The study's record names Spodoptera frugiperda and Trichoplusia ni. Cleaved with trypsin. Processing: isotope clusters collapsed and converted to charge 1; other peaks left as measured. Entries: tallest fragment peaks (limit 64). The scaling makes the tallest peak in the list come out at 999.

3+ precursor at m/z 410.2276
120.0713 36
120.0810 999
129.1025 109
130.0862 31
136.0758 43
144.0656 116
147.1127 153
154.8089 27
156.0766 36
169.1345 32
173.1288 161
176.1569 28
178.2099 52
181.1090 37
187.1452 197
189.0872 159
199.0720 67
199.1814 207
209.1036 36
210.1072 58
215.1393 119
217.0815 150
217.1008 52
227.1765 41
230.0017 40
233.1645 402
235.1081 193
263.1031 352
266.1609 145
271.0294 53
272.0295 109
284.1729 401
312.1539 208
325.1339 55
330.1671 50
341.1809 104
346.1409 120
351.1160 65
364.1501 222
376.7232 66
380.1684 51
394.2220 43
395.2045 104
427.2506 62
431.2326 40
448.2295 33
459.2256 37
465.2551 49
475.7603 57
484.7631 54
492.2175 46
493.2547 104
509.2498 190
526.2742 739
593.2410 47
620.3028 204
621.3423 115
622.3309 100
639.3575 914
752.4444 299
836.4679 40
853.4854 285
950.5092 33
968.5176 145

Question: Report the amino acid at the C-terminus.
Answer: It is lysine (K).

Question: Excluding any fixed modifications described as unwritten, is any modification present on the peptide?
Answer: Nope.

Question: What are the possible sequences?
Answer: LFDTLINQHK
Certainty: 99%
Competing matches: none close

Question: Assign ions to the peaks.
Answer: 120.0810 (F immonium); 129.1025 (y1-H2O); 130.0862 (y1-NH3); 147.1127 (y1); 187.1452 (internal TL-CO); 189.0872 (internal DT-CO); 199.0720 (internal DT-H2O); 199.1814 (internal LI-CO); 215.1393 (internal TL); 217.0815 (internal DT); 227.1765 (internal LI); 233.1645 (a2); 235.1081 (internal FD-CO); 263.1031 (internal FD); 266.1609 (y2-H2O); 284.1729 (y2); 312.1539 (internal DTL-H2O); 330.1671 (internal DTL); 346.1409 (internal FDT-H2O); 364.1501 (internal FDT); 376.7232 (y6++); 380.1684 (internal NQH); 394.2220 (y3-H2O); 395.2045 (y3-NH3); 427.2506 (y7++); 459.2256 (b4-H2O); 475.7603 (y8-H2O++); 484.7631 (y8++); 493.2547 (internal INQH); 509.2498 (y4-NH3); 526.2742 (y4); 622.3309 (y5-NH3); 639.3575 (y5); 752.4444 (y6); 836.4679 (y7-NH3); 853.4854 (y7); 950.5092 (y8-H2O); 968.5176 (y8)

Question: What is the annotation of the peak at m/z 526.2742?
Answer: m/z 526.2742 corresponds to y4, i.e. the last 4 residues (NQHK), charge 1+.